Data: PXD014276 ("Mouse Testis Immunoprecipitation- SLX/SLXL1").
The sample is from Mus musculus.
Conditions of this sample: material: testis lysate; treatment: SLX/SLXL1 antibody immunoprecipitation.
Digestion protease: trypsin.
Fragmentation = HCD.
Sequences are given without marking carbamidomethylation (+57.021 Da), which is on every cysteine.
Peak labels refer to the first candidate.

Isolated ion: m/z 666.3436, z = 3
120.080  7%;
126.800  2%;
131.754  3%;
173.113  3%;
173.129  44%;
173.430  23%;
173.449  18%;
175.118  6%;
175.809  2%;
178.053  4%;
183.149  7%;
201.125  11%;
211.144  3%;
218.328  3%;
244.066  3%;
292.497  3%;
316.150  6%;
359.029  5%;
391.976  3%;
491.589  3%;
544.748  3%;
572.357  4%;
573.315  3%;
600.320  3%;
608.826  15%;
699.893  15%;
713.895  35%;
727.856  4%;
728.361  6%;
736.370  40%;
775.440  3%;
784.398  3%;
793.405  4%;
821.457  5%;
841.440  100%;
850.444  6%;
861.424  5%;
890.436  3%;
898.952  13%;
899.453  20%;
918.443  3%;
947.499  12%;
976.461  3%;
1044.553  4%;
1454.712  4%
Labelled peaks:
a2 173.129
y1 175.118
int(PL-28) 183.149
b2 201.125
int(PL) 211.144
b3 316.150
y5 572.357
y12-17(2+) 727.856
y12-17(2+) M+1 728.361
y12(2+) 736.370
y13-17(2+) 784.398
y14(2+) 841.440
y7 861.424
y15-17(2+) 890.436
y15(2+) 898.952
y15(2+) M+1 899.453
y8 976.461
y12-17 1454.712
Ranking:
  TVDPLPLREDCEANVLR (90%)
Modifications: only the fixed ones
Elemental formula: C84H141N25O29S
Error: +2.1 ppm
Share of listed intensity explained: 60%
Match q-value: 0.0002
Organism: Mus musculus
Residues whose order the peaks leave open: T1-V2, P4-L5, P6-E9, C11-E12, A13-L16